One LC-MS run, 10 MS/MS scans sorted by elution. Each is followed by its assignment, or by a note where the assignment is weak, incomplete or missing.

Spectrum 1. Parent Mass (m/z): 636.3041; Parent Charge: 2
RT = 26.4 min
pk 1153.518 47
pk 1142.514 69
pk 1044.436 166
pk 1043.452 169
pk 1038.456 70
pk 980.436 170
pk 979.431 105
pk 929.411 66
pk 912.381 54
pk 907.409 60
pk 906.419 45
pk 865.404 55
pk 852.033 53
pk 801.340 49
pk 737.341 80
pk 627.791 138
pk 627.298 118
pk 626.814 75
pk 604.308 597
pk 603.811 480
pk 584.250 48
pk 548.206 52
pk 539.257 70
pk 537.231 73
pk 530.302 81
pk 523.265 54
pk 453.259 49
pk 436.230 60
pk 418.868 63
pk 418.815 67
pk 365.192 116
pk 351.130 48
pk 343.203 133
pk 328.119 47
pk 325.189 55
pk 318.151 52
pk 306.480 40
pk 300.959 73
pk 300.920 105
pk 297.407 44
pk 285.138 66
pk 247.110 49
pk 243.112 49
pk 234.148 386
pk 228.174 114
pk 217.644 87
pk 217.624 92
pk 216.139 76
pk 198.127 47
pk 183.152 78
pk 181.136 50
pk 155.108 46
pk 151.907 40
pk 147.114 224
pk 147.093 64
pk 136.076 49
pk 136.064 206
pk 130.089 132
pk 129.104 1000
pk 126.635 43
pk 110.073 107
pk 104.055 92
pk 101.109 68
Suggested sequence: KVN(deam)QMM(ox)SAMSK
Chance of being right: 60%
Not ruled out: KVN(deam)QM(ox)MSAMSK (40%)
Fragment matches for the leading candidate:
pk 1153.518 47 = none
pk 1142.514 69 = none
pk 1044.436 166 = y9
pk 1043.452 169 = none
pk 1038.456 70 = b9
pk 980.436 170 = y9-CH4SO
pk 979.431 105 = none
pk 929.411 66 = y8
pk 912.381 54 = y8-NH3
pk 907.409 60 = b8
pk 906.419 45 = none
pk 865.404 55 = y8-CH4SO
pk 852.033 53 = none
pk 801.340 49 = y7
pk 737.341 80 = y7-CH4SO
pk 627.791 138 = precursor-NH3^2
pk 627.298 118 = precursor-H2O^2
pk 626.814 75 = none
pk 604.308 597 = none
pk 603.811 480 = none
pk 584.250 48 = none
pk 548.206 52 = none
pk 539.257 70 = none
pk 537.231 73 = none
pk 530.302 81 = none
pk 523.265 54 = y5
pk 453.259 49 = none
pk 436.230 60 = y4
pk 418.868 63 = none
pk 418.815 67 = none
pk 365.192 116 = y3
pk 351.130 48 = none
pk 343.203 133 = b3
pk 328.119 47 = none
pk 325.189 55 = b3-H2O
pk 318.151 52 = none
pk 306.480 40 = none
pk 300.959 73 = none
pk 300.920 105 = none
pk 297.407 44 = none
pk 285.138 66 = none
pk 247.110 49 = none
pk 243.112 49 = none
pk 234.148 386 = y2
pk 228.174 114 = b2
pk 217.644 87 = none
pk 217.624 92 = none
pk 216.139 76 = y2-H2O
pk 198.127 47 = none
pk 183.152 78 = none
pk 181.136 50 = none
pk 155.108 46 = none
pk 151.907 40 = none
pk 147.114 224 = y1
pk 147.093 64 = none
pk 136.076 49 = none
pk 136.064 206 = none
pk 130.089 132 = y1-NH3
pk 129.104 1000 = y1-H2O
pk 126.635 43 = none
pk 110.073 107 = none
pk 104.055 92 = immonium M
pk 101.109 68 = a1

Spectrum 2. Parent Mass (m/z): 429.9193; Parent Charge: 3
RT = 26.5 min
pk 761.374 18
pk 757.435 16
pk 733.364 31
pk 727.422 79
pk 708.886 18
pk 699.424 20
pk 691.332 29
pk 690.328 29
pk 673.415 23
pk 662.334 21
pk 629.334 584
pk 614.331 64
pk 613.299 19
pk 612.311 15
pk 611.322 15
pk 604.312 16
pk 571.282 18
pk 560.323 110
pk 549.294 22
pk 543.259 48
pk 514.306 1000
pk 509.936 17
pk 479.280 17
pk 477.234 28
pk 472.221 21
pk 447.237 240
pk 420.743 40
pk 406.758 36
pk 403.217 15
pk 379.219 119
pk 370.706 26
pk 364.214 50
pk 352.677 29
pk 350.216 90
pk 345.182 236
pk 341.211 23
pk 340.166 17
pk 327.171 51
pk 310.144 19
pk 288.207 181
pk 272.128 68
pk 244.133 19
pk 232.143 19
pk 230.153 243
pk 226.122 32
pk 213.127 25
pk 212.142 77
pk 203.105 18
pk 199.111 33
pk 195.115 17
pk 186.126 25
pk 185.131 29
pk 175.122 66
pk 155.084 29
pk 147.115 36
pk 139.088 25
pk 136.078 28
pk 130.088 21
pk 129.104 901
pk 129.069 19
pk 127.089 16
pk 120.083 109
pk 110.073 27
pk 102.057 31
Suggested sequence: RKAEELITNGR isolated at M+1
Chance of being right: 65%
Not ruled out: other (35%)
Fragment matches:
pk 761.374 18 = none
pk 757.435 16 = none
pk 733.364 31 = none
pk 727.422 79 = b6
pk 708.886 18 = none
pk 699.424 20 = a6
pk 691.332 29 = none
pk 690.328 29 = none
pk 673.415 23 = y6
pk 662.334 21 = none
pk 629.334 584 = none
pk 614.331 64 = b5
pk 613.299 19 = none
pk 612.311 15 = none
pk 611.322 15 = none
pk 604.312 16 = none
pk 571.282 18 = none
pk 560.323 110 = y5
pk 549.294 22 = none
pk 543.259 48 = none
pk 514.306 1000 = none
pk 509.936 17 = none
pk 479.280 17 = none
pk 477.234 28 = none
pk 472.221 21 = none
pk 447.237 240 = y4
pk 420.743 40 = none
pk 406.758 36 = none
pk 403.217 15 = none
pk 379.219 119 = none
pk 370.706 26 = none
pk 364.214 50 = b6^2
pk 352.677 29 = none
pk 350.216 90 = none
pk 345.182 236 = none
pk 341.211 23 = none
pk 340.166 17 = none
pk 327.171 51 = none
pk 310.144 19 = none
pk 288.207 181 = none
pk 272.128 68 = none
pk 244.133 19 = none
pk 232.143 19 = y2
pk 230.153 243 = none
pk 226.122 32 = none
pk 213.127 25 = none
pk 212.142 77 = none
pk 203.105 18 = none
pk 199.111 33 = none
pk 195.115 17 = none
pk 186.126 25 = none
pk 185.131 29 = none
pk 175.122 66 = y1
pk 155.084 29 = none
pk 147.115 36 = none
pk 139.088 25 = none
pk 136.078 28 = none
pk 130.088 21 = none
pk 129.104 901 = none
pk 129.069 19 = none
pk 127.089 16 = none
pk 120.083 109 = none
pk 110.073 27 = none
pk 102.057 31 = immonium E

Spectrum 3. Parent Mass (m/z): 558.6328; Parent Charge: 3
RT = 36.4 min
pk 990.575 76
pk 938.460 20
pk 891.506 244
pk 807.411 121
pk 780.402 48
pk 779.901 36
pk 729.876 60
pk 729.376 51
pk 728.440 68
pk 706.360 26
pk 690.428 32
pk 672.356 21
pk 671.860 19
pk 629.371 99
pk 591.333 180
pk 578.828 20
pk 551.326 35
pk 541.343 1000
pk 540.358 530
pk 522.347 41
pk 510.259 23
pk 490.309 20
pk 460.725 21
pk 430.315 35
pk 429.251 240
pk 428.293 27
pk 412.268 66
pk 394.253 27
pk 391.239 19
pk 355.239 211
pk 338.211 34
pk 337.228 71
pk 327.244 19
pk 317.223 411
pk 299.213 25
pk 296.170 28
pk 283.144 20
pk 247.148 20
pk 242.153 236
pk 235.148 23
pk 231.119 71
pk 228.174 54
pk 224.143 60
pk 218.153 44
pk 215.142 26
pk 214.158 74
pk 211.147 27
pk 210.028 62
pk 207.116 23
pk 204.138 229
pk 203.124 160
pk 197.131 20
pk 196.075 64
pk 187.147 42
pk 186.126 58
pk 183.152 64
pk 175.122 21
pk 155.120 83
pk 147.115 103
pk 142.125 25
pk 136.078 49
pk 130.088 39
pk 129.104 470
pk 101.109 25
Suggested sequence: LTDADNRLESEPLAK isolated at M+2
Chance of being right: 90%
Not ruled out: n/a
Bond coverage: 7 of 14
Fragment matches:
pk 990.575 76 = none
pk 938.460 20 = none
pk 891.506 244 = none
pk 807.411 121 = none
pk 780.402 48 = y14^2 M+1
pk 779.901 36 = y14^2
pk 729.876 60 = y13^2 M+1
pk 729.376 51 = y13^2
pk 728.440 68 = none
pk 706.360 26 = none
pk 690.428 32 = none
pk 672.356 21 = y12^2 M+1
pk 671.860 19 = y12^2
pk 629.371 99 = none
pk 591.333 180 = none
pk 578.828 20 = y10^2
pk 551.326 35 = none
pk 541.343 1000 = none
pk 540.358 530 = none
pk 522.347 41 = none
pk 510.259 23 = none
pk 490.309 20 = none
pk 460.725 21 = none
pk 430.315 35 = none
pk 429.251 240 = none
pk 428.293 27 = y4
pk 412.268 66 = none
pk 394.253 27 = none
pk 391.239 19 = none
pk 355.239 211 = none
pk 338.211 34 = none
pk 337.228 71 = none
pk 327.244 19 = none
pk 317.223 411 = none
pk 299.213 25 = none
pk 296.170 28 = none
pk 283.144 20 = none
pk 247.148 20 = none
pk 242.153 236 = none
pk 235.148 23 = none
pk 231.119 71 = none
pk 228.174 54 = none
pk 224.143 60 = none
pk 218.153 44 = y2
pk 215.142 26 = b2
pk 214.158 74 = none
pk 211.147 27 = none
pk 210.028 62 = none
pk 207.116 23 = none
pk 204.138 229 = none
pk 203.124 160 = none
pk 197.131 20 = b2-H2O
pk 196.075 64 = none
pk 187.147 42 = a2
pk 186.126 58 = none
pk 183.152 64 = none
pk 175.122 21 = none
pk 155.120 83 = none
pk 147.115 103 = y1
pk 142.125 25 = none
pk 136.078 49 = none
pk 130.088 39 = y1-NH3
pk 129.104 470 = y1-H2O
pk 101.109 25 = immonium K

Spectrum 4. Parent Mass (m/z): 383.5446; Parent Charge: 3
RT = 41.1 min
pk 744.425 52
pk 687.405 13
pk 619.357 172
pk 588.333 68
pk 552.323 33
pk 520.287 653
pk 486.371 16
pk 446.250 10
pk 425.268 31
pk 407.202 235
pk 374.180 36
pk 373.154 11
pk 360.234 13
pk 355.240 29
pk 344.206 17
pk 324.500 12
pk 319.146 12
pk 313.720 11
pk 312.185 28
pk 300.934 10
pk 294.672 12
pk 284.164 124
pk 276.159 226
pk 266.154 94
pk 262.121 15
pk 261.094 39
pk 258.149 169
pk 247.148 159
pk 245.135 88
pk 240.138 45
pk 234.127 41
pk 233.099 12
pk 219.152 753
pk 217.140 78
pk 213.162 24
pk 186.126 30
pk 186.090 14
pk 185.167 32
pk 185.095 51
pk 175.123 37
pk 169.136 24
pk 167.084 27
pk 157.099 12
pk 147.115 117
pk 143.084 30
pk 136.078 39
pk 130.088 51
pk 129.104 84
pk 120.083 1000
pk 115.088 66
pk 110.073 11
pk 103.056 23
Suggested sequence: AANFGVYIHR isolated at M+1
Chance of being right: 90%
Not ruled out: n/a
Bond coverage: 8 of 9
Fragment matches:
pk 744.425 52 = y6
pk 687.405 13 = y5
pk 619.357 172 = none
pk 588.333 68 = y4
pk 552.323 33 = none
pk 520.287 653 = none
pk 486.371 16 = none
pk 446.250 10 = y7^2
pk 425.268 31 = y3
pk 407.202 235 = none
pk 374.180 36 = none
pk 373.154 11 = none
pk 360.234 13 = none
pk 355.240 29 = none
pk 344.206 17 = y5^2
pk 324.500 12 = none
pk 319.146 12 = int. NFG
pk 313.720 11 = none
pk 312.185 28 = y2
pk 300.934 10 = none
pk 294.672 12 = y4^2
pk 284.164 124 = none
pk 276.159 226 = none
pk 266.154 94 = none
pk 262.121 15 = none
pk 261.094 39 = none
pk 258.149 169 = none
pk 247.148 159 = none
pk 245.135 88 = none
pk 240.138 45 = none
pk 234.127 41 = none
pk 233.099 12 = none
pk 219.152 753 = none
pk 217.140 78 = none
pk 213.162 24 = none
pk 186.126 30 = none
pk 186.090 14 = none
pk 185.167 32 = none
pk 185.095 51 = none
pk 175.123 37 = y1
pk 169.136 24 = none
pk 167.084 27 = none
pk 157.099 12 = none
pk 147.115 117 = none
pk 143.084 30 = b2
pk 136.078 39 = immonium Y
pk 130.088 51 = none
pk 129.104 84 = none
pk 120.083 1000 = immonium F
pk 115.088 66 = a2
pk 110.073 11 = immonium H
pk 103.056 23 = none

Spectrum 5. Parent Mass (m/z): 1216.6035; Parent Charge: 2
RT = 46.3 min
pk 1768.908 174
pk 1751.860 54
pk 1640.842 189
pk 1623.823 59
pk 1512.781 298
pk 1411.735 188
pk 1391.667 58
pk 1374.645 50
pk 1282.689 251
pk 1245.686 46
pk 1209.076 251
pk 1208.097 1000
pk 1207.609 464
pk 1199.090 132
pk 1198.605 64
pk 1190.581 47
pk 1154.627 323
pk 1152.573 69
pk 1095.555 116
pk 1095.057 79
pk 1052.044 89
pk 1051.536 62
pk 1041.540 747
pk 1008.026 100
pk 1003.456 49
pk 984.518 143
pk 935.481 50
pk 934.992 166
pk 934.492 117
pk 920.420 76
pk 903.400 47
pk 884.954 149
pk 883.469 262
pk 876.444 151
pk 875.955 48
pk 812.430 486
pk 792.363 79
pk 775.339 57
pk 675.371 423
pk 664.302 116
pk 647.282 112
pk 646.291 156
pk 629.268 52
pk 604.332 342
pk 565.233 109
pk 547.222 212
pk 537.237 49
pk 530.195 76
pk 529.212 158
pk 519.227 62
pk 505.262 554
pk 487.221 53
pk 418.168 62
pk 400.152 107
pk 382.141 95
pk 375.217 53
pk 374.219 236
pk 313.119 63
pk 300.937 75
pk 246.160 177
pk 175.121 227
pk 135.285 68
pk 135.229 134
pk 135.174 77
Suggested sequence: ENSSFVQQTEQLGTAHAVMQAR
Chance of being right: 99%
Not ruled out: n/a
Bond coverage: 20 of 21
Fragment matches:
pk 1768.908 174 = y16
pk 1751.860 54 = y16-NH3
pk 1640.842 189 = y15
pk 1623.823 59 = y15-NH3
pk 1512.781 298 = y14
pk 1411.735 188 = y13
pk 1391.667 58 = b12
pk 1374.645 50 = b12-NH3
pk 1282.689 251 = y12
pk 1245.686 46 = none
pk 1209.076 251 = none
pk 1208.097 1000 = precursor-NH3^2
pk 1207.609 464 = none
pk 1199.090 132 = none
pk 1198.605 64 = none
pk 1190.581 47 = none
pk 1154.627 323 = y11
pk 1152.573 69 = none
pk 1095.555 116 = y20^2 M+1
pk 1095.057 79 = y20^2
pk 1052.044 89 = y19^2 M+1
pk 1051.536 62 = y19^2
pk 1041.540 747 = y10
pk 1008.026 100 = y18^2
pk 1003.456 49 = b9-H2O
pk 984.518 143 = y9
pk 935.481 50 = none
pk 934.992 166 = y17^2 M+1
pk 934.492 117 = y17^2
pk 920.420 76 = b8
pk 903.400 47 = b8-NH3
pk 884.954 149 = y16^2
pk 883.469 262 = y8
pk 876.444 151 = y16-NH3^2
pk 875.955 48 = y16-H2O^2
pk 812.430 486 = y7
pk 792.363 79 = b7
pk 775.339 57 = b7-NH3
pk 675.371 423 = y6
pk 664.302 116 = b6
pk 647.282 112 = b6-NH3
pk 646.291 156 = b6-H2O
pk 629.268 52 = none
pk 604.332 342 = y5
pk 565.233 109 = b5
pk 547.222 212 = b5-H2O
pk 537.237 49 = a5
pk 530.195 76 = none
pk 529.212 158 = none
pk 519.227 62 = none
pk 505.262 554 = y4
pk 487.221 53 = int. QQTE
pk 418.168 62 = b4
pk 400.152 107 = b4-H2O
pk 382.141 95 = none
pk 375.217 53 = none
pk 374.219 236 = y3
pk 313.119 63 = b3-H2O
pk 300.937 75 = none
pk 246.160 177 = y2
pk 175.121 227 = y1
pk 135.285 68 = none
pk 135.229 134 = none
pk 135.174 77 = none

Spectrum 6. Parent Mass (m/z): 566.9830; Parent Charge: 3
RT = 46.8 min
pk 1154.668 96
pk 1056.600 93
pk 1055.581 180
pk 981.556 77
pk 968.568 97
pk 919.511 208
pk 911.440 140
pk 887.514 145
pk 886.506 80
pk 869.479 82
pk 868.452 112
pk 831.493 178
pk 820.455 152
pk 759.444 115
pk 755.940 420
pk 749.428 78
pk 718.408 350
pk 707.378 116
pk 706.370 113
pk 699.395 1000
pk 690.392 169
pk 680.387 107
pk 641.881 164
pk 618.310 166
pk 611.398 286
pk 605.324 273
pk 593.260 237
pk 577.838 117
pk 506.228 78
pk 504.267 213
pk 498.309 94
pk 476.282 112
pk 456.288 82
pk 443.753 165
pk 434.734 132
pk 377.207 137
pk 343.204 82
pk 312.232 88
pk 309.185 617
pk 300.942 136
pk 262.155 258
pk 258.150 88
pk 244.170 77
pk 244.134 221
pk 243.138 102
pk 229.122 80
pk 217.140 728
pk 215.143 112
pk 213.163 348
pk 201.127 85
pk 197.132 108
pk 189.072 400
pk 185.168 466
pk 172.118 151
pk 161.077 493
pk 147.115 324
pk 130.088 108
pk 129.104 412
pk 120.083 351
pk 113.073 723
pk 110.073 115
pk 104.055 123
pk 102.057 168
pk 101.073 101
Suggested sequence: GMIN(deam)KVSHLIEVTEK
Chance of being right: 99%
Not ruled out: n/a
Bond coverage: 11 of 14
Fragment matches:
pk 1154.668 96 = y10
pk 1056.600 93 = none
pk 1055.581 180 = y9
pk 981.556 77 = none
pk 968.568 97 = none
pk 919.511 208 = none
pk 911.440 140 = none
pk 887.514 145 = none
pk 886.506 80 = none
pk 869.479 82 = none
pk 868.452 112 = b8
pk 831.493 178 = y7
pk 820.455 152 = none
pk 759.444 115 = none
pk 755.940 420 = y13^2
pk 749.428 78 = none
pk 718.408 350 = y6
pk 707.378 116 = none
pk 706.370 113 = none
pk 699.395 1000 = y12^2
pk 690.392 169 = y12-H2O^2
pk 680.387 107 = none
pk 641.881 164 = y11^2
pk 618.310 166 = none
pk 611.398 286 = none
pk 605.324 273 = y5
pk 593.260 237 = none
pk 577.838 117 = y10^2
pk 506.228 78 = none
pk 504.267 213 = none
pk 498.309 94 = none
pk 476.282 112 = y4
pk 456.288 82 = int. IN(deam)KV
pk 443.753 165 = none
pk 434.734 132 = none
pk 377.207 137 = y3
pk 343.204 82 = int. N(deam)KV
pk 312.232 88 = none
pk 309.185 617 = none
pk 300.942 136 = none
pk 262.155 258 = none
pk 258.150 88 = y2-H2O
pk 244.170 77 = none
pk 244.134 221 = none
pk 243.138 102 = none
pk 229.122 80 = none
pk 217.140 728 = none
pk 215.143 112 = none
pk 213.163 348 = none
pk 201.127 85 = none
pk 197.132 108 = none
pk 189.072 400 = b2
pk 185.168 466 = none
pk 172.118 151 = none
pk 161.077 493 = a2
pk 147.115 324 = y1
pk 130.088 108 = y1-NH3
pk 129.104 412 = y1-H2O
pk 120.083 351 = none
pk 113.073 723 = none
pk 110.073 115 = immonium H
pk 104.055 123 = immonium M
pk 102.057 168 = immonium E
pk 101.073 101 = none

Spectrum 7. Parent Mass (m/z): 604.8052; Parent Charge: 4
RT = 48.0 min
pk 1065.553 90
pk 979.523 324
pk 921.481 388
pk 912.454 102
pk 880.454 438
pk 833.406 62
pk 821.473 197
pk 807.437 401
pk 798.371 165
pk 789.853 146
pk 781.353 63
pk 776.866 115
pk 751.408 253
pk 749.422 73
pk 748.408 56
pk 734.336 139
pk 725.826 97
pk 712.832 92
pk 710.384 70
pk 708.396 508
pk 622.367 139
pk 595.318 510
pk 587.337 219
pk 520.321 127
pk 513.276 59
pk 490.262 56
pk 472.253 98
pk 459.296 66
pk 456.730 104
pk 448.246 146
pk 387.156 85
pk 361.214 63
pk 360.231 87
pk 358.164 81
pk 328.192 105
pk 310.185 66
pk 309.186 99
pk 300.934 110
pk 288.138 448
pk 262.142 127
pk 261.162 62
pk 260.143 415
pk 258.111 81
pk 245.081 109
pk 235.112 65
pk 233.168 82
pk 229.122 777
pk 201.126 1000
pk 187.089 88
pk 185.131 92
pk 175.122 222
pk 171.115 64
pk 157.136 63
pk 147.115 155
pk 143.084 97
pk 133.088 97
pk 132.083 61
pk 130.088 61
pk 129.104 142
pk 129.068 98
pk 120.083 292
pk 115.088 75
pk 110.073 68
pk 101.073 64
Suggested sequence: (carb)-HKEEVDTRNEADQLIFSVDK
Chance of being right: 30%
Not ruled out: other (70%)
Fragment matches:
pk 1065.553 90 = none
pk 979.523 324 = none
pk 921.481 388 = none
pk 912.454 102 = none
pk 880.454 438 = none
pk 833.406 62 = none
pk 821.473 197 = y7
pk 807.437 401 = none
pk 798.371 165 = b13^2
pk 789.853 146 = b13-NH3^2
pk 781.353 63 = b6
pk 776.866 115 = none
pk 751.408 253 = none
pk 749.422 73 = none
pk 748.408 56 = none
pk 734.336 139 = b12^2
pk 725.826 97 = b12-NH3^2
pk 712.832 92 = none
pk 710.384 70 = none
pk 708.396 508 = y6
pk 622.367 139 = none
pk 595.318 510 = y5
pk 587.337 219 = none
pk 520.321 127 = none
pk 513.276 59 = none
pk 490.262 56 = none
pk 472.253 98 = none
pk 459.296 66 = none
pk 456.730 104 = none
pk 448.246 146 = y4
pk 387.156 85 = none
pk 361.214 63 = y3
pk 360.231 87 = none
pk 358.164 81 = int. EEV
pk 328.192 105 = none
pk 310.185 66 = none
pk 309.186 99 = none
pk 300.934 110 = none
pk 288.138 448 = none
pk 262.142 127 = y2
pk 261.162 62 = none
pk 260.143 415 = none
pk 258.111 81 = none
pk 245.081 109 = none
pk 235.112 65 = none
pk 233.168 82 = none
pk 229.122 777 = none
pk 201.126 1000 = none
pk 187.089 88 = none
pk 185.131 92 = none
pk 175.122 222 = none
pk 171.115 64 = none
pk 157.136 63 = none
pk 147.115 155 = y1
pk 143.084 97 = none
pk 133.088 97 = none
pk 132.083 61 = none
pk 130.088 61 = y1-NH3
pk 129.104 142 = y1-H2O
pk 129.068 98 = none
pk 120.083 292 = immonium F
pk 115.088 75 = none
pk 110.073 68 = immonium H
pk 101.073 64 = immonium Q

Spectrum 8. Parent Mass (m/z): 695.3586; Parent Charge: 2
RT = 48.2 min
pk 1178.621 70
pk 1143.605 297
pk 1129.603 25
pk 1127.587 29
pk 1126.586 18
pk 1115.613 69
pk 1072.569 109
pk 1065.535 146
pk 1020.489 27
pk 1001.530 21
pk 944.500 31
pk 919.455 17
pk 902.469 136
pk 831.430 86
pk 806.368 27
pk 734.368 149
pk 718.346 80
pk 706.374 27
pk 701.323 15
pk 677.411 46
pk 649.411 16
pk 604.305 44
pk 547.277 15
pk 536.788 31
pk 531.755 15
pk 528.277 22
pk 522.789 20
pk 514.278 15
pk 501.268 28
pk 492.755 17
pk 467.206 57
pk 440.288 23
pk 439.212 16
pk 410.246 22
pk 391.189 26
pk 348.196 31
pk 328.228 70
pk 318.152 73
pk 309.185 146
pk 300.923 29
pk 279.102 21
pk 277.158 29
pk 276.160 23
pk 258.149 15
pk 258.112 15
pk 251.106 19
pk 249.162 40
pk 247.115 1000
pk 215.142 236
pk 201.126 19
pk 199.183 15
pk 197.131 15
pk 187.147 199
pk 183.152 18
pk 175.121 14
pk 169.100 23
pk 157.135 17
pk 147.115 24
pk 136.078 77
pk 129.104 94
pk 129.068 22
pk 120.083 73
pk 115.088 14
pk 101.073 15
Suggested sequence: ANSGHPGLPLGAAPM
Chance of being right: 80%
Not ruled out: other (20%)
Fragment matches:
pk 1178.621 70 = none
pk 1143.605 297 = b13
pk 1129.603 25 = none
pk 1127.587 29 = none
pk 1126.586 18 = b13-NH3
pk 1115.613 69 = a13
pk 1072.569 109 = b12
pk 1065.535 146 = none
pk 1020.489 27 = none
pk 1001.530 21 = b11
pk 944.500 31 = b10
pk 919.455 17 = none
pk 902.469 136 = none
pk 831.430 86 = none
pk 806.368 27 = none
pk 734.368 149 = b8
pk 718.346 80 = none
pk 706.374 27 = a8
pk 701.323 15 = none
pk 677.411 46 = none
pk 649.411 16 = none
pk 604.305 44 = none
pk 547.277 15 = none
pk 536.788 31 = b12^2
pk 531.755 15 = none
pk 528.277 22 = b12-NH3^2
pk 522.789 20 = none
pk 514.278 15 = none
pk 501.268 28 = b11^2
pk 492.755 17 = b11-NH3^2
pk 467.206 57 = b5
pk 440.288 23 = none
pk 439.212 16 = a5
pk 410.246 22 = int. PLGAA
pk 391.189 26 = none
pk 348.196 31 = none
pk 328.228 70 = none
pk 318.152 73 = y3
pk 309.185 146 = none
pk 300.923 29 = none
pk 279.102 21 = none
pk 277.158 29 = none
pk 276.160 23 = none
pk 258.149 15 = none
pk 258.112 15 = none
pk 251.106 19 = none
pk 249.162 40 = none
pk 247.115 1000 = y2
pk 215.142 236 = none
pk 201.126 19 = none
pk 199.183 15 = none
pk 197.131 15 = none
pk 187.147 199 = none
pk 183.152 18 = none
pk 175.121 14 = none
pk 169.100 23 = int. AP
pk 157.135 17 = none
pk 147.115 24 = none
pk 136.078 77 = none
pk 129.104 94 = none
pk 129.068 22 = int. GA
pk 120.083 73 = none
pk 115.088 14 = none
pk 101.073 15 = int. GA-CO

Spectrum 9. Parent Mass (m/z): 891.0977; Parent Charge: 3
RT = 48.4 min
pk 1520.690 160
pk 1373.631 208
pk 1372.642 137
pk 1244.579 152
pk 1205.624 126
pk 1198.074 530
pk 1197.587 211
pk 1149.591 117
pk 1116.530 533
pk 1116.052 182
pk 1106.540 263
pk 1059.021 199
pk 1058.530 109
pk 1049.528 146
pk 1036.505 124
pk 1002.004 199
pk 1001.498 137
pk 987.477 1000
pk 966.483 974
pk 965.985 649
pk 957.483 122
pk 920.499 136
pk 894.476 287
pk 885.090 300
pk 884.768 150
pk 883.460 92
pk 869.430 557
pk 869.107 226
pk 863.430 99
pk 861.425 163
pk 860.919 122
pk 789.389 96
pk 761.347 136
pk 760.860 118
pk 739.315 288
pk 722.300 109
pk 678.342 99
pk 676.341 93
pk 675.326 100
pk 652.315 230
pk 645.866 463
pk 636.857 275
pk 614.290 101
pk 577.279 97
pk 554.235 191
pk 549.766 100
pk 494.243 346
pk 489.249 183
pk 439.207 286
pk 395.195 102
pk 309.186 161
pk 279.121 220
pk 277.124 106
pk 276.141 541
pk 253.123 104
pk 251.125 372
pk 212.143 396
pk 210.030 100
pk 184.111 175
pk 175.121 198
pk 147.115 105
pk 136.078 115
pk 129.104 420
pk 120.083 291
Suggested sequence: M(ox)KYDNAPLSIFEQEPTHYANER isolated at M+2
Chance of being right: 99%
Not ruled out: n/a
Bond coverage: 15 of 21
Fragment matches:
pk 1520.690 160 = y12
pk 1373.631 208 = y11
pk 1372.642 137 = none
pk 1244.579 152 = y10
pk 1205.624 126 = none
pk 1198.074 530 = none
pk 1197.587 211 = none
pk 1149.591 117 = b10
pk 1116.530 533 = y9
pk 1116.052 182 = none
pk 1106.540 263 = none
pk 1059.021 199 = none
pk 1058.530 109 = y18^2
pk 1049.528 146 = y18-H2O^2
pk 1036.505 124 = none
pk 1002.004 199 = y17^2 M+1
pk 1001.498 137 = y17^2
pk 987.477 1000 = y8
pk 966.483 974 = y16^2 M+1
pk 965.985 649 = y16^2
pk 957.483 122 = none
pk 920.499 136 = none
pk 894.476 287 = none
pk 885.090 300 = none
pk 884.768 150 = none
pk 883.460 92 = none
pk 869.430 557 = none
pk 869.107 226 = none
pk 863.430 99 = none
pk 861.425 163 = y14^2 M+1
pk 860.919 122 = y14^2
pk 789.389 96 = none
pk 761.347 136 = none
pk 760.860 118 = y12^2
pk 739.315 288 = b6
pk 722.300 109 = b6-NH3
pk 678.342 99 = none
pk 676.341 93 = none
pk 675.326 100 = none
pk 652.315 230 = y5
pk 645.866 463 = none
pk 636.857 275 = none
pk 614.290 101 = none
pk 577.279 97 = none
pk 554.235 191 = b4
pk 549.766 100 = y9-H2O^2
pk 494.243 346 = y8^2
pk 489.249 183 = y4
pk 439.207 286 = b3
pk 395.195 102 = y6^2
pk 309.186 161 = none
pk 279.121 220 = none
pk 277.124 106 = none
pk 276.141 541 = b2
pk 253.123 104 = none
pk 251.125 372 = none
pk 212.143 396 = b2-CH4SO
pk 210.030 100 = none
pk 184.111 175 = none
pk 175.121 198 = y1
pk 147.115 105 = none
pk 136.078 115 = immonium Y
pk 129.104 420 = none
pk 120.083 291 = immonium F

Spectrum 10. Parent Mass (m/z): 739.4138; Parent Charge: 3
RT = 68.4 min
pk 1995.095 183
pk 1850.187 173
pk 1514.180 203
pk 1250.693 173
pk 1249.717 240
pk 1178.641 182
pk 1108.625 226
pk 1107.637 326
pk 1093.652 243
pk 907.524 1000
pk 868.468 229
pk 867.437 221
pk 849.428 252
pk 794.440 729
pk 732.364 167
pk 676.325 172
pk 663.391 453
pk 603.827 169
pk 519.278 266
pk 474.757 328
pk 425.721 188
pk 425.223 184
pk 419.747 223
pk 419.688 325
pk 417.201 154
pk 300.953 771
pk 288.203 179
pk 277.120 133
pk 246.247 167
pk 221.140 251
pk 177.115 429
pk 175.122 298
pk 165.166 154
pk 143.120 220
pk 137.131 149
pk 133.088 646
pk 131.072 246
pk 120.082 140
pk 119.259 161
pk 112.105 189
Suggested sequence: GHVTSLNASVAASLLMFEVLR isolated at M+1
Chance of being right: 90%
Not ruled out: n/a
Bond coverage: 9 of 20
Fragment matches:
pk 1995.095 183 = none
pk 1850.187 173 = none
pk 1514.180 203 = none
pk 1250.693 173 = none
pk 1249.717 240 = y11
pk 1178.641 182 = none
pk 1108.625 226 = none
pk 1107.637 326 = y9
pk 1093.652 243 = none
pk 907.524 1000 = y7
pk 868.468 229 = none
pk 867.437 221 = b9
pk 849.428 252 = b9-H2O
pk 794.440 729 = y6
pk 732.364 167 = none
pk 676.325 172 = none
pk 663.391 453 = y5
pk 603.827 169 = none
pk 519.278 266 = b11^2
pk 474.757 328 = b10-H2O^2
pk 425.721 188 = none
pk 425.223 184 = b9-H2O^2
pk 419.747 223 = none
pk 419.688 325 = none
pk 417.201 154 = none
pk 300.953 771 = none
pk 288.203 179 = y2
pk 277.120 133 = none
pk 246.247 167 = none
pk 221.140 251 = none
pk 177.115 429 = none
pk 175.122 298 = y1
pk 165.166 154 = none
pk 143.120 220 = none
pk 137.131 149 = none
pk 133.088 646 = none
pk 131.072 246 = none
pk 120.082 140 = immonium F
pk 119.259 161 = none
pk 112.105 189 = none

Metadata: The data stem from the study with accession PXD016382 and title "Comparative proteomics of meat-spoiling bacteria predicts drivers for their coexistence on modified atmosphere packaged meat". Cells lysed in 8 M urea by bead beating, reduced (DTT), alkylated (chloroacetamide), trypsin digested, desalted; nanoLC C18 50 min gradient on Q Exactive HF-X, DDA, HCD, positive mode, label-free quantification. Recorded for this sample: material: bacterial cells; medium: meat simulation medium; time: exponential growth phase. Protein cleavage by trypsin. Spectra from Q Exactive HF-X, fragmentation method HCD.